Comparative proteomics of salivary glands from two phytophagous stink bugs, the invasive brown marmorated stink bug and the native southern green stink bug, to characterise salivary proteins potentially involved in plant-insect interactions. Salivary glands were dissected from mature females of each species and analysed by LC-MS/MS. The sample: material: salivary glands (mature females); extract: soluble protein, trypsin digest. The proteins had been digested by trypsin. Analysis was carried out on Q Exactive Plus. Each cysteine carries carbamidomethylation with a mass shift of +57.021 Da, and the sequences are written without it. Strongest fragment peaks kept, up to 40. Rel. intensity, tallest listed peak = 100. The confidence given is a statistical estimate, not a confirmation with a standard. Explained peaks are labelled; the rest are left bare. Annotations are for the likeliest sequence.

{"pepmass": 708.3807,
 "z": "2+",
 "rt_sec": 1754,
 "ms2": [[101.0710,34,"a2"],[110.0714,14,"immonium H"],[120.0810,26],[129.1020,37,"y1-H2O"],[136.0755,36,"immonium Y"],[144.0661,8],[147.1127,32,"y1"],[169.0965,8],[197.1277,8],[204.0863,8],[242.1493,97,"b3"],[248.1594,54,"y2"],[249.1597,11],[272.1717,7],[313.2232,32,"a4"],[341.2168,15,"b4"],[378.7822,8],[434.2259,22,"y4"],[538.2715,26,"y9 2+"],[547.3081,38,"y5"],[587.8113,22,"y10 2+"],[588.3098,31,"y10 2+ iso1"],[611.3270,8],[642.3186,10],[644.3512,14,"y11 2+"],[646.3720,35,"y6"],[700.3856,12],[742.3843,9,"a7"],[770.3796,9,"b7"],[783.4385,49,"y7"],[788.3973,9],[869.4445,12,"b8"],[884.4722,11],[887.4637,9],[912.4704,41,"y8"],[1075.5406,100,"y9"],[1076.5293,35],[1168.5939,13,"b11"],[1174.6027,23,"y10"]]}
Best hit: AGLVYEHVLGETK
Confidence: firm
Modifications: none; Formula: C64H102N16O20; Backbone bonds with an ion: 10 of 12; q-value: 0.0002; Residues whose order the peaks leave open: A1-G2, G10-E11